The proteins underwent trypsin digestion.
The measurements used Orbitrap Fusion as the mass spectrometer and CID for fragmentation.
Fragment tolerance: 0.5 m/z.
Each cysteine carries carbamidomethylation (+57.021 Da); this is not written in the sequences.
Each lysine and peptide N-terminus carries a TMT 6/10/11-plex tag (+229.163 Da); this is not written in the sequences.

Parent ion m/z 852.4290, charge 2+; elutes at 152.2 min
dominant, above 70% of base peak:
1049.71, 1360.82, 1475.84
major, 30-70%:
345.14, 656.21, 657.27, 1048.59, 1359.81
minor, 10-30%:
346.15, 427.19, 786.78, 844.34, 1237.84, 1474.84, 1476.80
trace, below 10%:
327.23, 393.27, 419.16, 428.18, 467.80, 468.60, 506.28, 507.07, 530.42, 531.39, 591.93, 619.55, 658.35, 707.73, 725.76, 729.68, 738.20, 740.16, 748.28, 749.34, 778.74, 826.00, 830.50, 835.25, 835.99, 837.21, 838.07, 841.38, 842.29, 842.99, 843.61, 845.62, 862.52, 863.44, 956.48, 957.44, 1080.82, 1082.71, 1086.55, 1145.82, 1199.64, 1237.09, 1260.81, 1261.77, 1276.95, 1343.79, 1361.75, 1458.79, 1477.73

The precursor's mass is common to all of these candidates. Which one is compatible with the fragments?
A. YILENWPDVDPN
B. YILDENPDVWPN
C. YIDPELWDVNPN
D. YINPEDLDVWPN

Best fit: A
b and y ions matched: 14 for A, 6 for B, 5 for C and 3 for D.

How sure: 0.99
Peak labels: 327.23 [y3-H2O], 345.14 [y3], 393.27 [b1], 427.19 [y4-NH3], 428.18 [y4-NH3 iso1], 506.28 [b2], 619.55 [b3], 656.21 [y6], 748.28 [b4], 843.61 [prec-H2O^2], 845.62 [b5-NH3], 862.52 [b5], 956.48 [y8], 1048.59 [b6], 1145.82 [b7], 1260.81 [b8], 1359.81 [b9], 1474.84 [b10]